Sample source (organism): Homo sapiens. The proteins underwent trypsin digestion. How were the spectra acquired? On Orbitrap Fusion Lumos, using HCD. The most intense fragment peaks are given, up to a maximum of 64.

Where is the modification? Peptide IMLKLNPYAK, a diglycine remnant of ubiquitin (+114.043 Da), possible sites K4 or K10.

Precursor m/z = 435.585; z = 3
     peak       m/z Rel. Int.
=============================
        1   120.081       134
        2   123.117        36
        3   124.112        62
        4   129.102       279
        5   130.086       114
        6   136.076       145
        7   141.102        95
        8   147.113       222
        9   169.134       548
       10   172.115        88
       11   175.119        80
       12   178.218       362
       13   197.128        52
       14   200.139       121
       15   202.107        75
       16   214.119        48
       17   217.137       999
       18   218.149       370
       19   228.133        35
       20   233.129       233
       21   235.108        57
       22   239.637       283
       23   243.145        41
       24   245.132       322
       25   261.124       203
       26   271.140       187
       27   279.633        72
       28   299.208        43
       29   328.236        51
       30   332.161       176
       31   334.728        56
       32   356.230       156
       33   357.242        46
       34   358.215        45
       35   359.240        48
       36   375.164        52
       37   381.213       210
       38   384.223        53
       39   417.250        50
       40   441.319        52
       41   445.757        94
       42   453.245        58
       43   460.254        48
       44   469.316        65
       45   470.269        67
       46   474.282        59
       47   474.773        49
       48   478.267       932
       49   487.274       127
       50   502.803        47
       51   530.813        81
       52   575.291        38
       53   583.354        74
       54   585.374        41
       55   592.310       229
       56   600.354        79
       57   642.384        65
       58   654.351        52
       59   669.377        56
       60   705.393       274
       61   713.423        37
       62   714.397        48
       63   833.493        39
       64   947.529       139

The evidence from y2 at 218.149, y4++ at 239.637 and y6 at 705.393 fits K4 and not K10. The modification is assigned to K4: IMLK(+114.04)LNPYAK.

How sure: 0.99
Peak labels: 147.113 is y1; 218.149 is y2; 381.213 is y3; 478.267 is y4; 239.637 is y4++; 592.310 is y5; 705.393 is y6; 947.529 is y7; 530.813 is y8++; 245.132 is b2; 358.215 is b3; 600.354 is b4; 129.102 is y1-H2O; 130.086 is y1-NH3; 200.139 is y2-H2O; 460.254 is y4-H2O; 217.137 is a2; 228.133 is internal LN; 233.129 is internal PY-CO; 235.108 is internal YA; 261.124 is internal PY; 328.236 is internal LK(+114.04)-CO; 332.161 is internal PYA; 356.230 is internal LK(+114.04); 375.164 is internal NPY; 469.316 is internal LK(+114.04)L; 470.269 is internal K(+114.04)LN; 583.354 is internal LK(+114.04)LN; 136.076 is immonium Y